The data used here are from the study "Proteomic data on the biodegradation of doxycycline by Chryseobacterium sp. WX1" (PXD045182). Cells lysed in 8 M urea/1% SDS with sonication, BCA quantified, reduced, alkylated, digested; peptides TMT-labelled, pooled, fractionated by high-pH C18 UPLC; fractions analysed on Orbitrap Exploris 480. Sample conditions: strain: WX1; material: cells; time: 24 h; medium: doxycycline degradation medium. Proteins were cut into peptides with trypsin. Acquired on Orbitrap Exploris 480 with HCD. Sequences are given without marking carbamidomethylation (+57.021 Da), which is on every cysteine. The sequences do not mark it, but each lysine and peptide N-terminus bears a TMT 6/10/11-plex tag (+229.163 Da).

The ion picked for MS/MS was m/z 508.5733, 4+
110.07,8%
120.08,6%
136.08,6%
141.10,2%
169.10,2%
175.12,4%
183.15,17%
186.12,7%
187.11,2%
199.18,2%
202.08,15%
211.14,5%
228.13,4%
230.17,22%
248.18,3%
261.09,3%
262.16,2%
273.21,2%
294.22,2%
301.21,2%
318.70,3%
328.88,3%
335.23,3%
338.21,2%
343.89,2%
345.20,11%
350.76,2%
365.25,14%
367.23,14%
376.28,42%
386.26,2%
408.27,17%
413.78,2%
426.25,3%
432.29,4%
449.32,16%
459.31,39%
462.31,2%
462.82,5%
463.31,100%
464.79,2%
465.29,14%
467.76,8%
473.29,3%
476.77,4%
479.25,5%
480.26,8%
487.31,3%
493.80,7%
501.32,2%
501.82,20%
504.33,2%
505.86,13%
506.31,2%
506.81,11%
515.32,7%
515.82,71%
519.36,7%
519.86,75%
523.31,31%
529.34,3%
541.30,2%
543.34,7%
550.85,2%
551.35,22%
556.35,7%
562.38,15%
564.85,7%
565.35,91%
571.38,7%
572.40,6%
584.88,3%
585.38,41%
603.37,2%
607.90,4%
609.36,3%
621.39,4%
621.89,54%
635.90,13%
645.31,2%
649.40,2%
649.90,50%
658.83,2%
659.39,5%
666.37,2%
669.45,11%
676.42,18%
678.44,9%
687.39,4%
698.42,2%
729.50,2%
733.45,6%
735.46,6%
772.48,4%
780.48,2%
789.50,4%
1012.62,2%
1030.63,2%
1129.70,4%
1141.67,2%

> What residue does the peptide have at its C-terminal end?
Residue: lysine (K).

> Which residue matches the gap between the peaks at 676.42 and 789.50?
The step is 113.08; leucine or isoleucine (L/I) has residue mass 113.08 and matches it.

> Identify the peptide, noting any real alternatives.
#1 KLDNTVIINVSK	very high

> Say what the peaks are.
376.28,y1 +K
463.31,y2 +S
562.38,y3 +V
676.42,y4 +N
789.50,y5 +I
294.22,b1 2+ +K
350.76,b2 2+ +L
408.27,b3 2+ +D
465.29,b4 2+ +N
1030.63,b5 +T
515.82,b5 2+
1129.70,b6 +V
565.35,b6 2+
621.89,b7 2+ +I
678.44,b8 2+ +I
735.46,b9 2+ +N
659.39,y4-NH3
772.48,y5-NH3
543.34,y8-NH3 2+
1012.62,b5-H2O
506.81,b5-H2O 2+
556.35,b6-H2O 2+
169.10,int VS-H2O
187.11,int VS
228.13,int IN
230.17,intact tag

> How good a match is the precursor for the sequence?
The error is -3.3 ppm, given a calculated m/z of 508.5750.